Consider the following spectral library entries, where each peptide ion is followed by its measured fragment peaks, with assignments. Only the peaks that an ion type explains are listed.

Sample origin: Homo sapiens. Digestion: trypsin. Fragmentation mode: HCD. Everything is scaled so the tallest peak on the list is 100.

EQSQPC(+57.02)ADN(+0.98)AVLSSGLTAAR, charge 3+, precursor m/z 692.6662
• m=240.10 h=20 "b2-H2O+"
• m=258.11 h=7 "b2+"
• m=317.19 h=7 "y3+"
• m=327.13 h=10 "b3-H2O+"
• m=418.24 h=15 "y4+"
• m=455.19 h=12 "b4-H2O+"
• m=473.20 h=9 "b4+"
• m=531.32 h=8 "y5+"
• m=559.18 h=14 "int PC(+57.02)ADN(+0.98)"
• m=588.35 h=34 "y6+"
• m=630.22 h=32 "int PC(+57.02)ADN(+0.98)A"
• m=675.38 h=40 "y7+"
• m=762.41 h=91 "y8+"
• m=875.49 h=100 "y9+"
• m=974.56 h=23 "y10+"
• m=1031.37 h=7 "b9+"
• m=1084.40 h=6 "b10-H2O+"
• m=1085.40 h=8 "b10-H2O+ 13C"
• m=1102.41 h=23 "b10+"
• m=1201.48 h=10 "b11+"
Reliability: 98%

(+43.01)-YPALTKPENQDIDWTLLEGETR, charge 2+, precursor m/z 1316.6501
• m=227.10 h=2 "int PE"
• m=230.15 h=5 "int TK"
• m=276.17 h=7 "y2+"
• m=282.18 h=8 "int PAL"
• m=304.13 h=3 "b2+"
• m=375.17 h=12 "b3+"
• m=383.23 h=16 "int PALT"
• m=462.23 h=10 "y4+"
• m=488.25 h=5 "b4+"
• m=511.32 h=26 "int PALTK"
• m=591.27 h=6 "y5+"
• m=704.36 h=6 "y6+"
• m=817.44 h=5 "y7+"
• m=918.49 h=5 "y8+"
• m=1022.50 h=8 "y17++"
• m=1073.03 h=3 "y18++"
• m=1104.56 h=23 "y9+"
• m=1204.60 h=3 "y21-H2O++"
• m=1205.11 h=5 "y21-NH3++"
• m=1213.62 h=60 "y21++"
• m=1219.61 h=8 "y10+"
• m=1220.59 h=5 "b21-H2O++"
• m=1307.66 h=3 "p-H2O++"
• m=1308.14 h=45 "p-NH3++"
• m=1332.68 h=10 "y11+"
• m=1447.70 h=6 "y12+"
• m=1689.80 h=7 "y14+"
• m=1915.91 h=100 "y16+"
• m=2044.00 h=8 "y17+"
• m=2145.05 h=7 "y18+"
Reliability: 99%

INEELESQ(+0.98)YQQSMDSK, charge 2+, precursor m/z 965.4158
• m=226.08 h=9 "int NE-H2O"
• m=228.13 h=30 "b2+"
• m=234.14 h=44 "y2+"
• m=243.13 h=8 "int EL"
• m=244.09 h=22 "int NE"
• m=259.09 h=13 "int EE"
• m=340.15 h=8 "b3-NH3+"
• m=349.17 h=16 "y3+"
• m=354.17 h=9 "int EEL-H2O"
• m=357.18 h=31 "b3+"
• m=372.18 h=10 "int EEL"
• m=373.14 h=33 "int NEE"
• m=468.21 h=8 "b4-H2O+"
• m=469.19 h=16 "b4-NH3+"
• m=480.21 h=15 "y4+"
• m=486.22 h=48 "b4+"
• m=567.25 h=40 "y5+"
• m=599.31 h=10 "b5+"
• m=678.27 h=13 "y6-NH3+"
• m=695.30 h=28 "y6+"
• m=728.35 h=9 "b6+"
• m=806.34 h=20 "y7-NH3+"
• m=823.36 h=26 "y7+"
• m=986.42 h=48 "y8+"
• m=1098.43 h=9 "y9-NH3+"
• m=1115.47 h=90 "y9+"
• m=1185.48 h=8 "y10-NH3+"
• m=1202.50 h=100 "y10+"
• m=1313.53 h=17 "y11-H2O+"
• m=1331.54 h=78 "y11+"
• m=1444.62 h=68 "y12+"
• m=1573.68 h=20 "y13+"
• m=1702.72 h=16 "y14+"
Reliability: 99%

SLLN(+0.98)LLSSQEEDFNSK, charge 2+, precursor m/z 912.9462
• m=199.18 h=10 "int LL-CO"
• m=201.12 h=39 "b2+"
• m=227.18 h=12 "int LL"
• m=229.12 h=14 "int LN(+0.98)"
• m=234.14 h=13 "y2+"
• m=314.21 h=11 "b3+"
• m=342.20 h=17 "int LLN(+0.98)"
• m=348.19 h=13 "y3+"
• m=411.22 h=31 "b4-H2O+"
• m=429.23 h=35 "b4+"
• m=495.26 h=15 "y4+"
• m=514.32 h=8 "a5+"
• m=524.31 h=21 "b5-H2O+"
• m=542.32 h=27 "b5+"
• m=610.29 h=14 "y5+"
• m=637.39 h=7 "b6-H2O+"
• m=655.40 h=11 "b6+"
• m=739.33 h=13 "y6+"
• m=868.37 h=18 "y7+"
• m=979.40 h=8 "y8-NH3+"
• m=996.42 h=15 "y8+"
• m=1083.45 h=33 "y9+"
• m=1152.49 h=8 "y10-H2O+"
• m=1170.49 h=100 "y10+"
• m=1283.57 h=51 "y11+"
• m=1396.67 h=13 "y12+"
• m=1511.69 h=15 "y13+"
Reliability: 99%

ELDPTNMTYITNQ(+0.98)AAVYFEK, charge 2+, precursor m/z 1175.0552
• m=181.10 h=6 "int PT-H2O"
• m=199.11 h=8 "int PT"
• m=215.14 h=8 "a2+"
• m=225.12 h=9 "b2-H2O+"
• m=258.14 h=10 "y2-H2O+"
• m=276.16 h=13 "y2+"
• m=295.14 h=15 "int PTN-H2O"
• m=313.15 h=34 "int PTN"
• m=340.15 h=9 "b3-H2O+"
• m=358.16 h=7 "b3+"
• m=423.22 h=38 "y3+"
• m=428.18 h=9 "int DPTN"
• m=444.19 h=22 "int PTNM"
• m=510.20 h=6 "int NMTY"
• m=538.25 h=10 "b5-H2O+"
• m=545.24 h=12 "int PTNMT"
• m=586.29 h=100 "y4+"
• m=652.29 h=11 "b6-H2O+"
• m=653.28 h=10 "b6-NH3+"
• m=670.31 h=8 "b6+"
• m=685.36 h=30 "y5+"
• m=708.30 h=13 "int PTNMTY"
• m=756.39 h=29 "y6+"
• m=783.33 h=24 "b7-H2O+"
• m=801.34 h=24 "b7+"
• m=827.43 h=24 "y7+"
• m=884.38 h=9 "b8-H2O+"
• m=885.37 h=10 "b8-NH3+"
• m=902.39 h=13 "b8+"
• m=956.47 h=13 "y8+"
• m=987.97 h=13 "y17-NH3++"
• m=996.47 h=27 "y17++"
• m=1047.44 h=8 "b9-H2O+"
• m=1065.46 h=12 "b9+"
• m=1070.52 h=30 "y9+"
• m=1171.56 h=99 "y10+"
• m=1178.55 h=8 "b10+"
• m=1284.65 h=77 "y11+"
• m=1447.71 h=65 "y12+"
• m=1548.76 h=75 "y13+"
• m=1679.80 h=28 "y14+"
• m=1793.84 h=17 "y15+"
Reliability: 95%